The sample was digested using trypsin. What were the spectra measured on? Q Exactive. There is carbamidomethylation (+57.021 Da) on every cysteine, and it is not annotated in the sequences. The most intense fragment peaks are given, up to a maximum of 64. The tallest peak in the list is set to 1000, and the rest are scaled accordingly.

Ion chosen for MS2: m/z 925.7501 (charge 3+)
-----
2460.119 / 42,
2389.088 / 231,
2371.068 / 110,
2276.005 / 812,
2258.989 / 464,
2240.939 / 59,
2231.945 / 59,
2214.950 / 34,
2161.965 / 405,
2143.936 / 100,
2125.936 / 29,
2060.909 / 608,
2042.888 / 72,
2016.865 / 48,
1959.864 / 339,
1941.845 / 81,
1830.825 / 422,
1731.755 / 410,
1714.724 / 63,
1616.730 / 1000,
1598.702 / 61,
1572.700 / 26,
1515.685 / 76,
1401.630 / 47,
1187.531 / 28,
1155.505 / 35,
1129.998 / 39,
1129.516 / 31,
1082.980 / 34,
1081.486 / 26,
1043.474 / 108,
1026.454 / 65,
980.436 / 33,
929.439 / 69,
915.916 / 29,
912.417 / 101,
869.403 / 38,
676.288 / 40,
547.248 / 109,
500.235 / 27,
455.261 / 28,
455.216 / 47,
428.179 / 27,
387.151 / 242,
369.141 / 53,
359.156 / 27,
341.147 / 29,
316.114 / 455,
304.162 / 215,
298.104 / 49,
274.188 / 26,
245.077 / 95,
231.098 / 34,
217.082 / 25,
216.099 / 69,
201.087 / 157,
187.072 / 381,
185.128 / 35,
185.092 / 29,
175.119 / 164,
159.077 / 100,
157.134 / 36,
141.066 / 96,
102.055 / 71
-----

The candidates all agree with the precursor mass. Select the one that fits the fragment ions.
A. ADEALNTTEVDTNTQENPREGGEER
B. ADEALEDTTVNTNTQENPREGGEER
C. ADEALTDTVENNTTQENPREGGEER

It is A, ADEALNTTEVDTNTQENPREGGEER. Match counts for b and y ions: 23 for A, 16 for B and 15 for C.

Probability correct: 0.99
Peak assignments:
1616.73	y14
2276.01	y20
2060.91	y18
2258.99	y20-NH3
316.11	b3
1830.83	y16
1731.76	y15
2161.97	y19
187.07	b2
1959.86	y17
387.15	b4
2389.09	y21
304.16	y2
175.12	y1
201.09	internal EA
2371.07	y21-H2O
547.25	y5
912.42	y8-NH3
2143.94	y19-H2O
159.08	a2
245.08	internal DE
1941.85	y17-H2O
1515.69	y13
2042.89	y18-H2O
102.06	immonium E
929.44	y8
216.10	internal NT
369.14	b4-H2O
298.10	b3-H2O
1401.63	y12
2460.12	y22
676.29	y6
1130.00	y20-NH3++
157.13	internal AL-CO
1155.51	y10-NH3
185.13	internal AL
231.10	internal TE
980.44	y17++
915.92	y16++
341.15	internal ENP
359.16	a4
500.24	b5
1081.49	y19++
217.08	internal DT